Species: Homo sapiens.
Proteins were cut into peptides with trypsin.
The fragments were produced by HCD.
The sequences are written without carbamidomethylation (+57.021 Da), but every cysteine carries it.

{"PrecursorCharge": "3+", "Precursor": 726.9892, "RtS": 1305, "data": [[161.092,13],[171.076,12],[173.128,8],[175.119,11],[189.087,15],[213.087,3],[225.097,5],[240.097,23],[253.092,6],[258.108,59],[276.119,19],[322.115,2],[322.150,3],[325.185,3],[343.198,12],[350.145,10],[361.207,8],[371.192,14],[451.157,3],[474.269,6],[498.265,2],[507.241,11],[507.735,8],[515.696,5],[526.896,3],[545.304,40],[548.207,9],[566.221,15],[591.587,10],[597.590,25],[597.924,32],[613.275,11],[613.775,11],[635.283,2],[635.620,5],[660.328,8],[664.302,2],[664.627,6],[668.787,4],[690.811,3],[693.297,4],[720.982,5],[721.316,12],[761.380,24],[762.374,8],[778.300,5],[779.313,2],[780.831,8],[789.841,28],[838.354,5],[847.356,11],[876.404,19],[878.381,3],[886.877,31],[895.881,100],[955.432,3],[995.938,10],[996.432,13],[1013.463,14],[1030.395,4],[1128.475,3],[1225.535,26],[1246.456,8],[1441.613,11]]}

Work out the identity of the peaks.
175.119 = y(1); 474.269 = y(4); 545.304 = y(5); 660.328 = y(6); 761.380 = y(7); 876.404 = y(8); 1013.463 = y(9); 507.241 = y(9)(2+); 1225.535 = y(11); 613.275 = y(11)(2+); 1441.613 = y(13); 721.316 = y(13)(2+); 789.841 = y(14)(2+); 847.356 = y(15)(2+); 895.881 = y(16)(2+); 635.283 = y(17)(3+); 995.938 = y(18)(2+); 189.087 = b(2); 276.119 = b(3); 996.432 = y(9)-NH3; 668.787 = y(12)-H2O(2+); 780.831 = y(14)-H2O(2+); 838.354 = y(15)-H2O(2+); 886.877 = y(16)-H2O(2+); 171.076 = b(2)-H2O; 258.108 = b(3)-H2O; 371.192 = b(4)-H2O; 161.092 = a(2); 720.982 = p-H2O(3+); 213.087 = int(PN(+0.98)); 225.097 = int(HS); 253.092 = int(N(+0.98)H); 350.145 = int(PN(+0.98)H); 566.221 = int(PN(+0.98)HSE); 613.775 = y(11)(2+)+i; 635.620 = y(17)(3+)+i

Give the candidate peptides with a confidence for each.
1. TSSLPN(+0.98)HSEPDHDTDAGLER (near certain)